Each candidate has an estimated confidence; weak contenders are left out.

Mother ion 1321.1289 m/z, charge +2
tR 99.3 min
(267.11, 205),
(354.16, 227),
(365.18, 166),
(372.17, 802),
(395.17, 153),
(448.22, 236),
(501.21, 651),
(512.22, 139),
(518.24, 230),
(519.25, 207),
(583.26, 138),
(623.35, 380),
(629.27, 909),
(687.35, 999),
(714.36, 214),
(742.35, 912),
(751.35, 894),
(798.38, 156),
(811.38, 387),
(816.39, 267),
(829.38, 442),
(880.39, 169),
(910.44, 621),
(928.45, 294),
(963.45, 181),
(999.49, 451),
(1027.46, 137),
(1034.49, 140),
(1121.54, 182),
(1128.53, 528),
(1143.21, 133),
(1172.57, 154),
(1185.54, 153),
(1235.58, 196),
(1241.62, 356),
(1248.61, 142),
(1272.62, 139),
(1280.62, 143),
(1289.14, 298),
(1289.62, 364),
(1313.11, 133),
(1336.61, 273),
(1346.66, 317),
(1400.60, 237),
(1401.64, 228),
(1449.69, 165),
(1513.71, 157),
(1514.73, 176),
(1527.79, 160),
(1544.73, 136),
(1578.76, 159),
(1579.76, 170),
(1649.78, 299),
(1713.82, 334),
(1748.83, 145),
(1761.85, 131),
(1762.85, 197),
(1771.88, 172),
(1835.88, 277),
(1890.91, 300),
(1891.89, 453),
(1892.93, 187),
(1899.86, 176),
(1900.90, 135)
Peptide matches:
  AFH(ox)EQLSVAEITNSAFEPASMM(ox)AK (0.65)
  AFH(ox)EQLSVAEITNSAFEPASM(ox)MAK (0.05)
  none of these (0.30)
Localization is not certain.
Measured neutral mass: 2640.243 Da
Peak identities under the best match: 365.18: y3, 583.26: y5, 751.35: y7, 880.39: y8, 1027.46: y9, 1185.54: y11, 1513.71: y14, 1899.86: y18, 372.17: b3, 501.21: b4, 629.27: b5, 742.35: b6, 829.38: b7, 928.45: b8, 999.49: b9, 1128.53: b10, 1241.62: b11, 1761.85: b16, 1890.91: b17, 687.35: y7-CH4SO, 1121.54: y11-CH4SO, 1235.58: y12-CH4SO, 1649.78: y16-CH4SO, 1835.88: y18-CH4SO, 354.16: b3-H2O, 811.38: b7-H2O, 910.44: b8-H2O, 714.36: a6, 1762.85: b16 iso1

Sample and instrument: The peptides result from digestion with trypsin. Instrument of acquisition: Q Exactive.